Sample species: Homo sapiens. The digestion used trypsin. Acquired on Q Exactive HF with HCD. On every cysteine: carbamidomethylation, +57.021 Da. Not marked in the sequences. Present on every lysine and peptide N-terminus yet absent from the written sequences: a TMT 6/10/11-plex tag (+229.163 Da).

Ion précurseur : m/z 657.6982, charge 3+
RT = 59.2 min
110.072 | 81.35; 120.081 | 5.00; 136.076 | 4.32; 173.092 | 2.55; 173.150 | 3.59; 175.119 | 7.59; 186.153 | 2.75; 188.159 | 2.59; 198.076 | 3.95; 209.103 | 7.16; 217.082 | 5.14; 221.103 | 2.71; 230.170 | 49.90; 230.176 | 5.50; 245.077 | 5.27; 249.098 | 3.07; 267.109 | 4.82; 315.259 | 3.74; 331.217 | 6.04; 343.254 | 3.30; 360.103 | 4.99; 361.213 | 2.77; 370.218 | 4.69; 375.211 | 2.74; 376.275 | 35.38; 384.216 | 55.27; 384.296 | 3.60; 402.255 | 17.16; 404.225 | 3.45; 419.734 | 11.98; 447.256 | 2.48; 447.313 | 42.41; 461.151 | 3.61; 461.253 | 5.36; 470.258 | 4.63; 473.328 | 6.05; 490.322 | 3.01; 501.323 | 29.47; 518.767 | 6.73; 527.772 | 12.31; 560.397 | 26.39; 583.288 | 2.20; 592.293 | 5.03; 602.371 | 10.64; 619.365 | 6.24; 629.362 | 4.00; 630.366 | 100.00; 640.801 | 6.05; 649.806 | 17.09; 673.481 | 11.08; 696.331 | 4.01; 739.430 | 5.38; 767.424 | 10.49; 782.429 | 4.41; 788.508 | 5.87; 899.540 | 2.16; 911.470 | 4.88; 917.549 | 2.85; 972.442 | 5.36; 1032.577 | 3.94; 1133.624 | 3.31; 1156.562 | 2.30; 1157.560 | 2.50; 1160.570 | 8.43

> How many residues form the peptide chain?
14 residues.

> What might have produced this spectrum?
1) TAVEHATDEDILAK (0.99)

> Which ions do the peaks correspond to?
630.366: b4, 110.072: immonium H, 384.216: b5^2+, 230.170: whole tag, 447.313: y2, 376.275: y1, 501.323: b3, 560.397: y3, 402.255: b2, 649.806: b10^2+, 527.772: b8^2+, 419.734: b6^2+, 673.481: y4, 602.371: a4, 767.424: b5, 209.103: internal-HA, 518.767: b8-H2O^2+, 640.801: b10-H2O^2+, 473.328: a3, 331.217: b1, 788.508: y5, 739.430: a5, 461.253: b7-H2O^2+, 245.077: internal-DE, 217.082: internal-TD, 592.293: b9^2+, 360.103: internal-DED, 267.109: internal-EH, 470.258: b7^2+, 1032.577: y7, 461.151: internal-TDED, 1133.624: y8, 249.098: internal-EH-H2O, 917.549: y6, 375.211: b5-H2O^2+, 173.092: internal-AT, 583.288: b9-H2O^2+, 899.540: y6-H2O

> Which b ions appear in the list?
b1, b2, b3, b4, b5, b6, b7, b8, b9 and b10.

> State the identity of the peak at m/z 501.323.
The peak at m/z 501.323 belongs to b3, i.e. the first 3 residues (TAV), charge 1+.